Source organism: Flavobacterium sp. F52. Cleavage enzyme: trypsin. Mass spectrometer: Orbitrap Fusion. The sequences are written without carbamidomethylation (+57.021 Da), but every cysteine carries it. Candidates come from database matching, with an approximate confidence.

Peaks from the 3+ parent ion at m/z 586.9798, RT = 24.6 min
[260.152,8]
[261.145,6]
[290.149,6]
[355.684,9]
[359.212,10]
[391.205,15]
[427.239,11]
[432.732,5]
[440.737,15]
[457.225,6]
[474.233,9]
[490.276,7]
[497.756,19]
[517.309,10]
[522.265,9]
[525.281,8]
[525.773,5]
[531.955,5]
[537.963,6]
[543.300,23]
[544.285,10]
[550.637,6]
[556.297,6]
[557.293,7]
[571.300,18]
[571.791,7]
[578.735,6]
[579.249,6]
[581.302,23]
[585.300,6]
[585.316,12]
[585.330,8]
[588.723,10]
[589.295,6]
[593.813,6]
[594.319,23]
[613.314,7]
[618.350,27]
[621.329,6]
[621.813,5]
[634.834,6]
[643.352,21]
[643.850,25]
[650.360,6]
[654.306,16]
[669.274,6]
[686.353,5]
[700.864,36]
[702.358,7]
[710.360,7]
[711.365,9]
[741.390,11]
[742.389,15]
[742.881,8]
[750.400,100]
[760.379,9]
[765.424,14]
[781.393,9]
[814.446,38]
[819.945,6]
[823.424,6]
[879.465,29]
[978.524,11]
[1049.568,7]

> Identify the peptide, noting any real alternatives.
MKVDVHAVNFTVDRK
Confidence: 99%
Next best: n/a

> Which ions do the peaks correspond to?
355.684: b6++
359.212: b3
391.205: b7++
440.737: b8++
474.233: b4
497.756: b9++
517.309: y4
525.281: y9++
543.300: y14+++
571.300: b10++
581.302: precursor-NH3+++
585.300: y10-NH3++
593.813: y10++
613.314: b11-NH3++
618.350: y5
621.813: b11++
634.834: y11-NH3++
643.352: y11++
643.850: y11++ M+1
700.864: y12++
710.360: b6
741.390: y13-H2O++
750.400: y13++
765.424: y6
781.393: b7
814.446: y14++
879.465: y7
978.524: y8
1049.568: y9